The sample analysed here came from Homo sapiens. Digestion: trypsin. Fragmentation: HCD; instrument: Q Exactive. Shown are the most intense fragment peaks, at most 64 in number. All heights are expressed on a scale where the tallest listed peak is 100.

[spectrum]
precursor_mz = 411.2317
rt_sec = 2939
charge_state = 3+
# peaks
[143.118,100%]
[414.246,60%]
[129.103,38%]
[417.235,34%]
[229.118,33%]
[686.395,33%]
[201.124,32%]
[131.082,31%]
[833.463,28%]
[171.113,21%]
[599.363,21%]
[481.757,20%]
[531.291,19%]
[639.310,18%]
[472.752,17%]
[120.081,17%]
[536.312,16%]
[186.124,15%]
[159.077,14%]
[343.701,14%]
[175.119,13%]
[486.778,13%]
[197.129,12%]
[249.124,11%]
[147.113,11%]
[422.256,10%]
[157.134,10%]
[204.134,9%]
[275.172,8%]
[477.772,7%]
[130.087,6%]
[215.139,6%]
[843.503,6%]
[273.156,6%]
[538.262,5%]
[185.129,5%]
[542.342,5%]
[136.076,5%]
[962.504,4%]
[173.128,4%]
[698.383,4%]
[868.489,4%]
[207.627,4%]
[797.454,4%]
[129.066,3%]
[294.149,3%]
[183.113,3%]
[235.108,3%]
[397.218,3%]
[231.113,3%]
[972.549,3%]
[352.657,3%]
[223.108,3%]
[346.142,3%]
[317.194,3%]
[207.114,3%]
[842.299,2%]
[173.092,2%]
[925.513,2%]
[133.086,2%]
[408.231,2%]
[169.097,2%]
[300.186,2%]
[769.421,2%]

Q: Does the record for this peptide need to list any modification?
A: None.

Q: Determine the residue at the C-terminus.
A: Arginine (R)

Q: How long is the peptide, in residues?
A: 12 residues long.

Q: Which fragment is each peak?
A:
| m/z | ion |
|---|---|
| 120.081 | imm. F |
| 143.118 | a2 |
| 169.097 | internal PA |
| 171.113 | b2 |
| 175.119 | y1 |
| 186.124 | internal GK |
| 201.124 | internal VE-CO |
| 207.114 | internal FS-CO |
| 207.627 | y4++ |
| 229.118 | internal VE |
| 235.108 | internal FS |
| 273.156 | internal SGK |
| 300.186 | y6++ |
| 317.194 | y3 |
| 343.701 | y7++ |
| 397.218 | y4-NH3 |
| 408.231 | y8-H2O++ |
| 414.246 | y4 |
| 417.235 | y8++ |
| 472.752 | y9-H2O++ |
| 481.757 | y9++ |
| 531.291 | y10++ |
| 542.342 | y5 |
| 599.363 | y6 |
| 686.395 | y7 |
| 833.463 | y8 |
| 962.504 | y9 |

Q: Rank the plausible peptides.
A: GIVEFSGKPAAR
Assignment confidence: 99%

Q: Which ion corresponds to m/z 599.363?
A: The peak at m/z 599.363 is the ion y6, which here means the last 6 residues (GKPAAR), charge 1+.

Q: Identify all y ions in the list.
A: y1, y3, y4, y5, y6, y7, y8, y9 and y10.

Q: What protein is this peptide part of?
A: Non-POU domain-containing octamer-binding protein (NONO, Q15233), residues 191 to 202.

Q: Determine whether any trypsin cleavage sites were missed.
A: No, none.